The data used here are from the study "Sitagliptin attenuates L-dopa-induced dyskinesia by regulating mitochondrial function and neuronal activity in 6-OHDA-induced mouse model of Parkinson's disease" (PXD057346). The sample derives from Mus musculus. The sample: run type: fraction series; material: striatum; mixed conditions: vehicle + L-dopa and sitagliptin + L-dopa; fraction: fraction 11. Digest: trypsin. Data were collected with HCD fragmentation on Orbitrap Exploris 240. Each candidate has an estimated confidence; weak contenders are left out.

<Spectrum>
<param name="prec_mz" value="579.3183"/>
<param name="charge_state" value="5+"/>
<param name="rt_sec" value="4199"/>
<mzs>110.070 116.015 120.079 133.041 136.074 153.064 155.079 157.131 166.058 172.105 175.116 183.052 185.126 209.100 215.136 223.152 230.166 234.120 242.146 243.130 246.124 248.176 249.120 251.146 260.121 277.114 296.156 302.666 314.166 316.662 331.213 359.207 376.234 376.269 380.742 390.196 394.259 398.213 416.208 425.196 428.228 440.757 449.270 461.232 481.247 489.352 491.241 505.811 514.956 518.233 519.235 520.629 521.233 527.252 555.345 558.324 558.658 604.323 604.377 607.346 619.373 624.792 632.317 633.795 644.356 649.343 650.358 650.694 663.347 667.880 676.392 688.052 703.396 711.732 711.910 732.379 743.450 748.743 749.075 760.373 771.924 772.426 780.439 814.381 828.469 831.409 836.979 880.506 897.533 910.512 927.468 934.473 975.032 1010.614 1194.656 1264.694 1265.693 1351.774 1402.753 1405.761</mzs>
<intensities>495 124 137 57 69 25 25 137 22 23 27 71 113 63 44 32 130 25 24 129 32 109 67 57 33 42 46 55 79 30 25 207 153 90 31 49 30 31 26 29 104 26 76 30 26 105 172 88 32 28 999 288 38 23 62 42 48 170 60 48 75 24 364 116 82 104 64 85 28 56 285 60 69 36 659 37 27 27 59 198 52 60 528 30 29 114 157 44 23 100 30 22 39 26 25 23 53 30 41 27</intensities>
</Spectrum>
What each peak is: {"Imm-H": 110.07, "Imm-F": 120.08, "Imm-C(cam)": 133.04, "int AL-CO": 157.13, "int AL": 185.13, "int HA": 209.10, "int LE-CO": 215.14, "int LH-CO": 223.15, "whole tag": 230.17, "int LQ": 242.15, "int LE": 243.13, "int EF-CO": 249.12, "int LH": 251.15, "int EF": 277.11, "int ALE-H2O": 296.16, "int ALE": 314.17, "a1": 331.21, "b1": 359.21, "y1": 376.27, "y4++": 380.74, "int LEF": 390.20, "int FLH": 398.21, "y5-NH3++": 440.76, "y5++": 449.27, "int ALEF": 461.23, "y2": 489.35, "a2": 491.24, "y6++": 505.81, "b2": 519.24, "y11+++": 520.63, "int EFLH": 527.25, "y7++": 555.35, "y12+++": 558.32, "y12+++ 13C": 558.66, "a3": 604.32, "y3": 604.38, "y13+++": 607.35, "y8++": 619.37, "b3": 632.32, "y14+++": 650.36, "y14+++ 13C": 650.69, "y9-NH3++": 667.88, "y9++": 676.39, "y15+++": 688.05, "y10-NH3++": 703.40, "y16+++": 711.73, "y10++": 711.91, "a4": 732.38, "y4-NH3": 743.45, "b4": 760.37, "y11-NH3++": 771.92, "y11-NH3++ 13C": 772.43, "y11++": 780.44, "b5-NH3": 814.38, "y12-NH3++": 828.47, "b5": 831.41, "y12++": 836.98, "y5-NH3": 880.51, "y5": 897.53, "y13++": 910.51, "b6-NH3": 927.47, "y14++": 975.03, "y6": 1010.61, "y9": 1351.77}
Top candidate: [TMT6plex]-EC[Carbamidomethyl]LQALEFLHANQVIHRDIK[TMT6plex]
Match confidence: 0.99
Calculated monoisotopic mass: 2891.5846 Da; Precursor mass error: -10.2 ppm; Bond coverage: 19 of 19; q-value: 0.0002; Measured neutral mass: 2891.555 Da; Residues whose order the peaks leave open: none